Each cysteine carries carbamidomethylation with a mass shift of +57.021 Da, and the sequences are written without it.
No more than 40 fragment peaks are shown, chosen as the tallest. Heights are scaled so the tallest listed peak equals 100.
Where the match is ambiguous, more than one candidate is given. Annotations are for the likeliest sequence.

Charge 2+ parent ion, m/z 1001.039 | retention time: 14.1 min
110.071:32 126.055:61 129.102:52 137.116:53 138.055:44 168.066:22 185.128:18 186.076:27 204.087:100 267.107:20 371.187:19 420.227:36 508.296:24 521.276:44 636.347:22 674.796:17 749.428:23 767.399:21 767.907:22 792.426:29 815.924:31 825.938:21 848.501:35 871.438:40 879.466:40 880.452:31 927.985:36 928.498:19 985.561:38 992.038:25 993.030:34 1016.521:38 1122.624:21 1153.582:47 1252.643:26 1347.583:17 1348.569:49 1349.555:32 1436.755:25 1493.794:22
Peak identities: [(129.10, "y1-18"), (1153.58, "y10"), (521.28, "y4"), (871.44, "b16^2+"), (879.47, "y8"), (985.56, "b9"), (1016.52, "y9"), (927.99, "b17^2+"), (420.23, "y3"), (848.50, "b8"), (110.07, "Imm-H"), (815.92, "y15^2+"), (880.45, "y16^2+"), (792.43, "y7"), (1252.64, "y11"), (1436.76, "y13"), (992.04, "prec-18^2+"), (508.30, "b4"), (749.43, "b7"), (636.35, "b6"), (1493.79, "y14"), (1122.62, "b10"), (267.11, "int(EH)"), (185.13, "int(AL)")]
Top candidate: KIEHGALVHHSGTITCLK (confidence 99%)
Modified residues: only the fixed ones
Calculated monoisotopic mass: 2000.0626 Da

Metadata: Source organism: Homo sapiens. Experimental condition: strain: HEK293T; material: nuclear extract pull-down; extract: mononucleosome pull-down, in-gel digest; bait: H2AK119ub1 mononucleosome and unmodified H2A mononucleosome mixed. The peptides result from digestion with trypsin. Measured on Q Exactive (HCD).